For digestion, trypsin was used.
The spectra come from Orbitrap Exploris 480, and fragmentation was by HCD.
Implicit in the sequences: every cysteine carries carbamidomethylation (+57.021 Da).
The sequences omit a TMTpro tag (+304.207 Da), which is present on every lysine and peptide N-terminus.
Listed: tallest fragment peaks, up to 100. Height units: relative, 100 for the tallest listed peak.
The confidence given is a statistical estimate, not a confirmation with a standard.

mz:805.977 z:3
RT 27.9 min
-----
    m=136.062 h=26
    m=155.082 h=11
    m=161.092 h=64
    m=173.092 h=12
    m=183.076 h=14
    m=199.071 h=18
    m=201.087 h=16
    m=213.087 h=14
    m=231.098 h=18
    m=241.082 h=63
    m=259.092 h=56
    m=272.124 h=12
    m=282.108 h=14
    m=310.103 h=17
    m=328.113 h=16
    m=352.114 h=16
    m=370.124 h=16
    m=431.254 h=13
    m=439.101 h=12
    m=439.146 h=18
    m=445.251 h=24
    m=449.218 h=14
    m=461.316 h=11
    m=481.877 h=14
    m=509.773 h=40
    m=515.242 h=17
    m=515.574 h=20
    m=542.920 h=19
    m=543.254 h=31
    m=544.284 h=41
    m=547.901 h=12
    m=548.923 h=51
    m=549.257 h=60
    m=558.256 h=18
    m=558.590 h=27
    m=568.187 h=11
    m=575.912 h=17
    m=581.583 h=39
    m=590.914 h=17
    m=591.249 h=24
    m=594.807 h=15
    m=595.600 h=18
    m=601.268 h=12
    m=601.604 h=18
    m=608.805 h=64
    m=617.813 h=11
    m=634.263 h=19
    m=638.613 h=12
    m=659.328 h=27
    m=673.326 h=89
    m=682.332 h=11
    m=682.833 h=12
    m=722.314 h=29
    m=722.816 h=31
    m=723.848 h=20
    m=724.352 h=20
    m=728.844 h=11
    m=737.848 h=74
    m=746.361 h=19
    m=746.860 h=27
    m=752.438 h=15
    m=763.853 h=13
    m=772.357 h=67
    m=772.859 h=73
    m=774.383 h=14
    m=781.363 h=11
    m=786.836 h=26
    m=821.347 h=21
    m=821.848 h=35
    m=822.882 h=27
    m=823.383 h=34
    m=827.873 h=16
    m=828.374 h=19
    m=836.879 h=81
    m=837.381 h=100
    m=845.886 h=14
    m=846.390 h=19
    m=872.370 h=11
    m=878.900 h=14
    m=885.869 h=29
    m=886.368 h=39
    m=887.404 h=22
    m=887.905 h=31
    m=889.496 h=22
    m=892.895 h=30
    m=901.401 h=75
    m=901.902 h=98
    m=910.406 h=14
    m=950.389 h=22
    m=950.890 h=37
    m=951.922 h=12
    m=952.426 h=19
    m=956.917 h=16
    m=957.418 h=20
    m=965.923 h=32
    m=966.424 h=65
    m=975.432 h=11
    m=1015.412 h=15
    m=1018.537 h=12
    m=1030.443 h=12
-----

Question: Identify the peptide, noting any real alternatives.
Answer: RQYHES[Phospho]EEES[Phospho]EEEEAA (high, 99%)

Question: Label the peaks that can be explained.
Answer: y_2 (161.092) | b_1 (461.316) | b_3 (752.438) | b_4 (889.496) | b_4 2+ (445.251) | b_5 (1018.537) | b_5 2+ (509.773) | b_8 2+ (722.314) | b_9 2+ (786.836) | y_3-H2O (272.124) | b_6-H3PO4 2+ (544.284) | b_7-H3PO4 2+ (608.805) | b_8-H3PO4 2+ (673.326) | b_9-H3PO4 2+ (737.848) | b_10-H3PO4 2+ (821.347) | b_11-H3PO4 2+ (885.869) | b_12-H3PO4 2+ (950.389) | b_8 2+ 13C (722.816) | b_10-H3PO4 2+ 13C (821.848) | b_11-H3PO4 2+ 13C (886.368) | b_12-H3PO4 2+ 13C (950.890)

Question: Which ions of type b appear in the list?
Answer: b1, b3, b4, b5, b8 and b9.

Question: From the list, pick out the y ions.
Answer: y2.